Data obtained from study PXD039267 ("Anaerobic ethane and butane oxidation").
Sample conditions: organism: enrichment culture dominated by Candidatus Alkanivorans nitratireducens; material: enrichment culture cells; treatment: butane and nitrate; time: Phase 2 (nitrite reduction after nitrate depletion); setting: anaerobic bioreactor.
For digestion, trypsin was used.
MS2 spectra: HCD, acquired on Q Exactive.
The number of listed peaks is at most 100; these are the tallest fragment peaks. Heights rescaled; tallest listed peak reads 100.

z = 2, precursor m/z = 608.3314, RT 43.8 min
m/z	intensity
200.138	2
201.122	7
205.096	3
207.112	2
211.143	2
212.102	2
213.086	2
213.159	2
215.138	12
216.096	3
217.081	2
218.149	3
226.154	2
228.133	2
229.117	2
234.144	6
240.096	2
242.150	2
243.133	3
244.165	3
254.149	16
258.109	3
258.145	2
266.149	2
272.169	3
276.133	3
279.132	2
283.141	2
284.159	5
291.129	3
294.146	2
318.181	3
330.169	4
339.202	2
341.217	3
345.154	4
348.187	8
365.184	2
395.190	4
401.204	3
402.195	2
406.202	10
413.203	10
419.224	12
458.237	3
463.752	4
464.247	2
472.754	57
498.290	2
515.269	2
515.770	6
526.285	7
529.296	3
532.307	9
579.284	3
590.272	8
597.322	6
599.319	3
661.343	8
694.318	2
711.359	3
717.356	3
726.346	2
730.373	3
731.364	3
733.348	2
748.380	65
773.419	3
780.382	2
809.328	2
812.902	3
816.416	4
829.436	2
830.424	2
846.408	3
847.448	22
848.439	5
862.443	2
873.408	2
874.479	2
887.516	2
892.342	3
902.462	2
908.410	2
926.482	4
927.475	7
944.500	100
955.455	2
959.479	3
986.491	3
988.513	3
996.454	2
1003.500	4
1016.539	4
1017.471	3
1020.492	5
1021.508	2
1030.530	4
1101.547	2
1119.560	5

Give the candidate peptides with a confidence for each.
* ASIPVSEIANSK: 0.99

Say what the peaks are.
201.122: internal SI
211.143: internal IP
215.138: internal EI-28
217.081: internal SE
234.144: y2
243.133: internal EI
244.165: a3
254.149: b3-18
266.149: internal PVS-18
284.159: internal PVS
348.187: y3
401.204: internal SEIA
402.195: y4-17
413.203: internal PVSE
419.224: y4
463.752: y9-18(2+)
472.754: y9(2+)
526.285: internal PVSEI
529.296: y10(2+)
532.307: y5
597.322: internal PVSEIA
599.319: precursor-18(2+)
661.343: y6
730.373: y7-18
748.380: y7
829.436: y8-18
830.424: y8-17
847.448: y8
926.482: y9-18
927.475: y9-17
944.500: y9